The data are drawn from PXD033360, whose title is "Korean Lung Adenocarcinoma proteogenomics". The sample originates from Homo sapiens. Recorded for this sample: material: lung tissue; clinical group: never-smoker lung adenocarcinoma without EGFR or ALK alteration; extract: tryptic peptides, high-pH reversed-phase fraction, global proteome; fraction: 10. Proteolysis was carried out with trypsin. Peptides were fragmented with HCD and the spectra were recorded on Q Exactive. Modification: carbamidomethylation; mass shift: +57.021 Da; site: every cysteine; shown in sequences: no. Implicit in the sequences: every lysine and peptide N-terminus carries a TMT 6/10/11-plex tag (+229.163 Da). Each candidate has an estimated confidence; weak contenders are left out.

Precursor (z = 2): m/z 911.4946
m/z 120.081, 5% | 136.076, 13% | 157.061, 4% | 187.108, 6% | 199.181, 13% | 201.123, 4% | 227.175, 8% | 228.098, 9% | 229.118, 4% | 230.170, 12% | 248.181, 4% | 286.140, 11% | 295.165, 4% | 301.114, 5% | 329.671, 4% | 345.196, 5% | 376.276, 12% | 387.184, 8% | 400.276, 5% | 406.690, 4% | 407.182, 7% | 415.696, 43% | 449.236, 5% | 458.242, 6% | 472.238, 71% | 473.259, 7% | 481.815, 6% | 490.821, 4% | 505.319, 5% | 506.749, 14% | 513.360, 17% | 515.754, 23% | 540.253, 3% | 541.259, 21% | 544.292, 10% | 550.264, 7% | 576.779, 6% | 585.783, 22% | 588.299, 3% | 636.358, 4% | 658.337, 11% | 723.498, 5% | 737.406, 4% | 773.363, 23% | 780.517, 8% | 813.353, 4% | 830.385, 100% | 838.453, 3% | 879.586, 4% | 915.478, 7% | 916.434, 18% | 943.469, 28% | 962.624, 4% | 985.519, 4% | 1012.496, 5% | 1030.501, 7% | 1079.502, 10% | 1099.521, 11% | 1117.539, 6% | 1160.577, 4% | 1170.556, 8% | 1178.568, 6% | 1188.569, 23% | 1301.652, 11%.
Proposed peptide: DQANDGLSSALLILY (near certain, 99%)
Modifications: only the fixed ones
Theoretical neutral mass: 1820.9723 Da
Cleavages seen: 12 of 14
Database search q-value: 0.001
Organism: Homo sapiens
Neutral mass: 1820.975 Da
Order not fixed by the main ion series: L14-Y15
Marked peaks: 136.076 -> immonium Y, 230.170 -> whole tag, 286.140 -> internal-DGL, 295.165 -> y(2), 301.114 -> internal-AND, 345.196 -> b(1), 473.259 -> b(2), 544.292 -> b(3), 658.337 -> b(4), 773.363 -> b(5), 813.353 -> b(6)-NH3, 830.385 -> b(6), 915.478 -> a(7), 943.469 -> b(7), 1012.496 -> b(8)-H2O, 1030.501 -> b(8), 1099.521 -> b(9)-H2O, 1117.539 -> b(9), 1160.577 -> a(10), 1170.556 -> b(10)-H2O, 1188.569 -> b(10), 1301.652 -> b(11)